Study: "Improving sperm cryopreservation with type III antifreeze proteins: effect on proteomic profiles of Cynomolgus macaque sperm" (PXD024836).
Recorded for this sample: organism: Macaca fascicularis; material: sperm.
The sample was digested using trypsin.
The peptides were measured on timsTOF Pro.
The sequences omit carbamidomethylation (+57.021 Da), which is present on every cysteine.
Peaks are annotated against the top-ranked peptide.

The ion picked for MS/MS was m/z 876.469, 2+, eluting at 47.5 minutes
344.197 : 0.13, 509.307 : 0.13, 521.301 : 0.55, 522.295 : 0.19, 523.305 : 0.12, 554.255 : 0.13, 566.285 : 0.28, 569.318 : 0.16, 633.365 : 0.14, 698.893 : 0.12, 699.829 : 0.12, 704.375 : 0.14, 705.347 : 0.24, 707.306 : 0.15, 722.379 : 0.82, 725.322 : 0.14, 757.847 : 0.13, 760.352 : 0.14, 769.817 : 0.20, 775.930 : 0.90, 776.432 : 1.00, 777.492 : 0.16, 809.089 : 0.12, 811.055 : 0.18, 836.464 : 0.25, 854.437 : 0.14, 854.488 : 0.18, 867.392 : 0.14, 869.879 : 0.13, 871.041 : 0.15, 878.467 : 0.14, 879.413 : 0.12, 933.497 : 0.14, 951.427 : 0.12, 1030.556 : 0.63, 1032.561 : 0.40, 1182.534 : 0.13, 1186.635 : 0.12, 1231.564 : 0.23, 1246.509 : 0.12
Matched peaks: 776.43 = y15(2+) iso1, 775.93 = y15(2+), 722.38 = b8, 1030.56 = y9, 521.30 = internal PPGLGV, 566.29 = b6, 836.46 = y7, 705.35 = b8-NH3, 704.38 = b8-H2O, 933.50 = y8, 1186.64 = y11
Assignment: SNPPGLGVPPPQTLQLH
ID confidence: high
Elemental formula: C79H126N22O23 | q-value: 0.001 | Neutral mass: 1750.923 Da